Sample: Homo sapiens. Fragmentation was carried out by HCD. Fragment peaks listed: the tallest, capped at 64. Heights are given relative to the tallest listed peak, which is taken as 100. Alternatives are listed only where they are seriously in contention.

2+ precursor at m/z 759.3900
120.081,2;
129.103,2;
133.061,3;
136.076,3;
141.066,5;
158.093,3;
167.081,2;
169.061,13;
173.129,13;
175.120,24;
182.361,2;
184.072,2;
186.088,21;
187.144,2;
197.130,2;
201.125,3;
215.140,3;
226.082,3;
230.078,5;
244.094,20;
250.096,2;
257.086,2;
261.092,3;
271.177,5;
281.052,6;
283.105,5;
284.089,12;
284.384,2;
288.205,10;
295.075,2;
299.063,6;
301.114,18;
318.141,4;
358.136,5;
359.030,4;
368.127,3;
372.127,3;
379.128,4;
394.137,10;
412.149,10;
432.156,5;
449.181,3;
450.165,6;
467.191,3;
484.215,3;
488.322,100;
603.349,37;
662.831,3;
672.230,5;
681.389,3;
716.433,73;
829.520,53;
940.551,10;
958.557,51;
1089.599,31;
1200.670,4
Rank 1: ANDQMEILDSLIR
Confidence: 99%
Molecular formula: C63H108N18O23S; Calculated mass: 1516.7555 Da; Mass error: +6.5 ppm; Protein match: Desmoplakin (DSP, P15924); Position in protein: 114-126; Residues whose order the peaks leave open: A1-N2, S10-L11
Assignments:
488.322  y(4)
716.433  y(6)
829.520  y(7)
958.557  y(8)
603.349  y(5)
1089.599  y(9)
175.120  y(1)
186.088  b(2)
244.094  internal DQ
301.114  b(3)
173.129  internal SL-28
169.061  b(2)-17
284.089  b(3)-17
412.149  b(4)-17
940.551  y(8)-18
288.205  y(2)
283.105  b(3)-18
271.177  y(2)-17
672.230  b(6)-17
358.136  internal NDQ
230.078  internal ND
261.092  internal ME
158.093  a(2)
201.125  internal SL